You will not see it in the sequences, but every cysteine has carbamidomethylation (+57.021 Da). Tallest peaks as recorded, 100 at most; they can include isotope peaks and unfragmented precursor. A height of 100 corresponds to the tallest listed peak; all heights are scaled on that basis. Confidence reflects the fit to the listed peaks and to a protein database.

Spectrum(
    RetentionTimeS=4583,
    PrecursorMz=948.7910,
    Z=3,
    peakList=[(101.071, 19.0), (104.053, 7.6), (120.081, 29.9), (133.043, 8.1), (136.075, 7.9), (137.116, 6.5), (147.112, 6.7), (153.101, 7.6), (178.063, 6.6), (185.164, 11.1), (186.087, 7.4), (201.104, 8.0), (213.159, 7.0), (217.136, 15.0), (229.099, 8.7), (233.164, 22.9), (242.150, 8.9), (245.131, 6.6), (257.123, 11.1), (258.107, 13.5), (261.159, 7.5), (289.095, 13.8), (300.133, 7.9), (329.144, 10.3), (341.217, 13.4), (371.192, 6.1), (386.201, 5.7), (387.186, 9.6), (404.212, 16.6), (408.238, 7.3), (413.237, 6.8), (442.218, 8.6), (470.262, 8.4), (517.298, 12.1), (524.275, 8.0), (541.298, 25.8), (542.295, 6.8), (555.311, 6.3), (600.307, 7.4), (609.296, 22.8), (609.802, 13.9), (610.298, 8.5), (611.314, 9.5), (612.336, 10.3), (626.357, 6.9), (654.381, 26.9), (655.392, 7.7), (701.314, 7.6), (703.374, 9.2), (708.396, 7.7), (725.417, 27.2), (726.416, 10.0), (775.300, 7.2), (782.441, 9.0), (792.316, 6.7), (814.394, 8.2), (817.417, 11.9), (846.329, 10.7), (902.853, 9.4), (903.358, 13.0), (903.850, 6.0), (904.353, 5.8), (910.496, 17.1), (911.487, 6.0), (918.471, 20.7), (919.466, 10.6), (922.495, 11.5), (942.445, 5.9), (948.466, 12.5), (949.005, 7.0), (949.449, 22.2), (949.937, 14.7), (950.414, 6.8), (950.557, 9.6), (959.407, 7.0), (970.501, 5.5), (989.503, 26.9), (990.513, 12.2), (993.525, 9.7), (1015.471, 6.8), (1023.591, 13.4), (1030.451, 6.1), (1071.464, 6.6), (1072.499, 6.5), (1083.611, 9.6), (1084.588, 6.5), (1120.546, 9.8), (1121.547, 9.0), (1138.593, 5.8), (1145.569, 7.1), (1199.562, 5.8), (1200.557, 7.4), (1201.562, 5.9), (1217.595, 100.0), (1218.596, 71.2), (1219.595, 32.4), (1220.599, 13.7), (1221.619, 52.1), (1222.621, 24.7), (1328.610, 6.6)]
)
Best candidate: VLQEALAGQLDSNCQPMATNWIQEK
Assignment confidence: almost certain
Modifications: only the fixed ones
Elemental formula: C121H194N34O41S2
Calculated mass: 2843.3582 Da
Precursor error: -2.5 ppm
From protein: Sperm-associated antigen 5 (SPAG5, Q96R06)
Location: 1088-1112
Species: Homo sapiens
Peak labels:
101.071 Imm-Q
104.053 Imm-M
133.043 Imm-C(cam)
147.112 y1
185.164 a2
186.087 GQ internal
201.104 PM-CO internal
213.159 b2
229.099 PM internal
242.150 LQ internal
257.123 AGQ internal
258.107 QE internal
289.095 CQ internal
329.144 QEA internal
341.217 b3
371.192 LQE internal
386.201 y3-H2O
387.186 y3-NH3
404.212 y3
470.262 b4
517.298 y4
524.275 b5-NH3
541.298 b5
609.296 y10²⁺
609.802 y10²⁺ M+1
610.298 y10²⁺ M+2
654.381 b6
703.374 y5
708.396 b7-NH3
725.417 b7
726.416 b7 M+1
782.441 b8
817.417 y6
910.496 b9
918.471 y7
989.503 y8
990.513 y8 M+1
1023.591 b10
1120.546 y9
1121.547 y9 M+1
1138.593 b11
1200.557 y10-NH3
1201.562 y10-NH3 M+1
1217.595 y10
1218.596 y10 M+1
1219.595 y10 M+2
1220.599 y10 M+3
1328.610 y11-NH3

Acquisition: The origin of the sample is Homo sapiens. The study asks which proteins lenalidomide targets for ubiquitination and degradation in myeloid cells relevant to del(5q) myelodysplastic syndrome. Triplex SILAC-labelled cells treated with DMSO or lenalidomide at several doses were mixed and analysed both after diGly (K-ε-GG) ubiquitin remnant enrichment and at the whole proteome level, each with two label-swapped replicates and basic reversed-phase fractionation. Experimental condition: extract: whole proteome; method: triplex SILAC (light/medium/heavy), basic reversed-phase fractionation, Q Exactive; silac mix: light lenalidomide 1 uM, medium lenalidomide 10 uM, heavy DMSO; fraction: 15. Digested with trypsin. Tandem mass spectra were obtained by HCD.